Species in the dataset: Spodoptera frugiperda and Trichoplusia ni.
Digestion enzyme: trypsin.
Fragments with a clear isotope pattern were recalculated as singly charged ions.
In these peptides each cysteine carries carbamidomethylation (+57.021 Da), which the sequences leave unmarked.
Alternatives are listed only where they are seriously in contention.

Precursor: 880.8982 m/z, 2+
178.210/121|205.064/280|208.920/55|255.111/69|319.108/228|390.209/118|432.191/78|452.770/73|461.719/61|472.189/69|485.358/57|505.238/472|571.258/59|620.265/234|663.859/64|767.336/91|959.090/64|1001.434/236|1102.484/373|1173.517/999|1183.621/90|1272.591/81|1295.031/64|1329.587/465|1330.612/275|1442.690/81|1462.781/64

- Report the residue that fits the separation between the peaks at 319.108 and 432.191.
  Delta = 113.083; match: leucine or isoleucine (L/I) (residue mass 113.084).

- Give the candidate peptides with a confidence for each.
  M(ox)GNLGVATSFFN(deam)DTNR [near certain]

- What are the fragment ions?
  205.064 b2
255.111 b3-CH4SO
319.108 b3
390.209 y3
432.191 b4
472.189 b5-NH3
505.238 y4
571.258 b6-NH3
620.265 y5
767.336 y6
1001.434 y8
1102.484 y9
1173.517 y10
1272.591 y11
1442.690 y13

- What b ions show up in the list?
  b2, b3 and b4.

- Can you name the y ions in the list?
  y3, y4, y5, y6, y8, y9, y10, y11 and y13.